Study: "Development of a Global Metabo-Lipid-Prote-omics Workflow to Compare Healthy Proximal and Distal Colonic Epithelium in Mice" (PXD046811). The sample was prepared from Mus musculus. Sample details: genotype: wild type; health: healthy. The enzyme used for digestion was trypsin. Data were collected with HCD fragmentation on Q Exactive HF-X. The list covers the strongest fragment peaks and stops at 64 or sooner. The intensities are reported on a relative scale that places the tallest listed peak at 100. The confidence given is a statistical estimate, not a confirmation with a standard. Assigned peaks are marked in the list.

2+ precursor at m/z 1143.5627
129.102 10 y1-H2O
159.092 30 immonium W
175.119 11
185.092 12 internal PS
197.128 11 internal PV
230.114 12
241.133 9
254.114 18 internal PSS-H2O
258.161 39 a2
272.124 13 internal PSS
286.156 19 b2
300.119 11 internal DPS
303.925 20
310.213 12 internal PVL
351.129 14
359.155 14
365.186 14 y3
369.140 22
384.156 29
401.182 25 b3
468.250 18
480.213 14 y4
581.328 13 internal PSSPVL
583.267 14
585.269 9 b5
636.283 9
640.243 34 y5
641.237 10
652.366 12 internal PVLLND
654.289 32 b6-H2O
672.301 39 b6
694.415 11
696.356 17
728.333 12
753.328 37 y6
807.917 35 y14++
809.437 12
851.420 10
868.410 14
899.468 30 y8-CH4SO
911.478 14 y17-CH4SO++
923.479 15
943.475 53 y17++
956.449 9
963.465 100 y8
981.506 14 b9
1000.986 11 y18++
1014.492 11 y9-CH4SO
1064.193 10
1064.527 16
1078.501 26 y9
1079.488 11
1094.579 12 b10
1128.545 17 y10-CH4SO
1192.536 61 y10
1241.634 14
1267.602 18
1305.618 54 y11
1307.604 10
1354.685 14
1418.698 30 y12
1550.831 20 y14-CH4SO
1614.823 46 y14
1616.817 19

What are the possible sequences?
WVDPSSPVLLNDPILC[Carbamidomethyl]DM[Oxidation]AK - 0.99
Likely also present: SAAEMYGSVPEHPSPSPLLSSSFDLDYDFQR [z=3] - y1 175.119; b3 230.114; b4 359.155; y5 728.333; y7 956.449